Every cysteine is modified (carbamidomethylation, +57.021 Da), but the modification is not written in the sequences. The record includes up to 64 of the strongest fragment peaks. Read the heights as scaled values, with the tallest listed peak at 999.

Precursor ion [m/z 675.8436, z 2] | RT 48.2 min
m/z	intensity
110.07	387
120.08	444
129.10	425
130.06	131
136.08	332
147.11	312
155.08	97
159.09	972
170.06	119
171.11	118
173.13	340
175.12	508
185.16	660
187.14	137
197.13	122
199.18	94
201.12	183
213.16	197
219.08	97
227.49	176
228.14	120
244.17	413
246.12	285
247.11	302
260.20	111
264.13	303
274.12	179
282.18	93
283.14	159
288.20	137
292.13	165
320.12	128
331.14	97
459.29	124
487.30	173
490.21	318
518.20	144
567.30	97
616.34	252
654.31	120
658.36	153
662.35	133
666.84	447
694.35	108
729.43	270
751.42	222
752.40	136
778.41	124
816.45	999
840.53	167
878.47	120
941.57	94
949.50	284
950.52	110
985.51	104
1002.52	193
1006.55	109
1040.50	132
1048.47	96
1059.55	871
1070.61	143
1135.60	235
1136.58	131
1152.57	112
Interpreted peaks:
| m/z | ion |
|---|---|
| 175.12 | y1 |
| 288.20 | y2 |
| 487.30 | y4 |
| 616.34 | y5 |
| 729.43 | y6 |
| 816.45 | y7 |
| 1059.55 | y9 |
| 292.13 | b2 |
| 985.51 | y8-NH3 |
| 274.12 | b2-H2O |
| 331.14 | b3-H2O |
| 518.20 | b4-NH3 |
| 264.13 | a2 |
| 666.84 | prec-H2O^2 |
| 173.13 | int(SL-CO) |
| 201.12 | int(SL) |
| 136.08 | immonium Y |
| 159.09 | immonium W |
Best match: QYGWSLEQALR
Probability: 99%
Modified residues: none
Elemental formula: C61H91N17O18
Theoretical neutral mass: 1349.6728 Da
Precursor mass error: -0.1 ppm
Matched intensity: 43%
Cleavages seen: 7 of 10
Source protein: protein-serine/threonine phosphatase (SSH3, A0AAA9TQ78)
Species: Bos taurus
Neutral mass: 1349.673 Da
Residues whose order the peaks leave open: Q1-Y2, G3-W4, Q8-A9

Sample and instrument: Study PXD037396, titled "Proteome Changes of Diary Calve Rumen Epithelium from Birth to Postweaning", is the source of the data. Sample from Bos taurus. The sample: strain: Holstein; material: rumen epithelium. Proteins were subjected to digestion with trypsin. Precursors were fragmented using HCD; instrument: Q Exactive HF.